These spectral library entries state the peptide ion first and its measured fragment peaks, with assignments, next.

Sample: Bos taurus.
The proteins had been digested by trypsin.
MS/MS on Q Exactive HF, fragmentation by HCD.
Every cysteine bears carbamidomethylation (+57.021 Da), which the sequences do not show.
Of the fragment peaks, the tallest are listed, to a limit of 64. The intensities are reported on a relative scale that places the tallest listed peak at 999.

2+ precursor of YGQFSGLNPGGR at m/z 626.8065
1126.589   162
1089.541   269 <y11>
990.455   144
977.473   130
904.461   954 <y9>
894.438   132
864.377   136
833.398   112
768.353   116
766.851   108
757.396   999 <y8>
670.363   474 <y7>
656.371   116
617.796   161 <precursor-H2O^2+>
617.289   123
601.295   127
527.333   111
507.760   170 <y10-H2O^2+>
500.260   252 <y5>
480.319   129
456.317   201
452.326   267
442.302   121
424.218   872
416.258   114
414.244   377
413.212   115
386.214   514 <y4>
369.186   125 <y4-NH3>
367.241   114
367.187   139
349.147   254 <b3>
339.201   227
308.159   150
298.175   240
262.140   401
260.196   125
251.106   214
250.120   124
243.136   249
242.186   111
238.121   117
228.136   140
227.487   198
227.178   133
226.120   120
223.110   117
221.091   121 <b2>
217.083   162
215.140   387
201.124   256
197.129   232
186.088   144
175.119   450 <y1>
173.128   214
171.112   199
158.092   132 <y1-NH3>
147.113   381
136.076   612 <imm. Y>
130.086   164
129.102   611
120.080   287 <imm. F>
112.086   119 <imm. R-NH3>
110.071   252
Match confidence: firm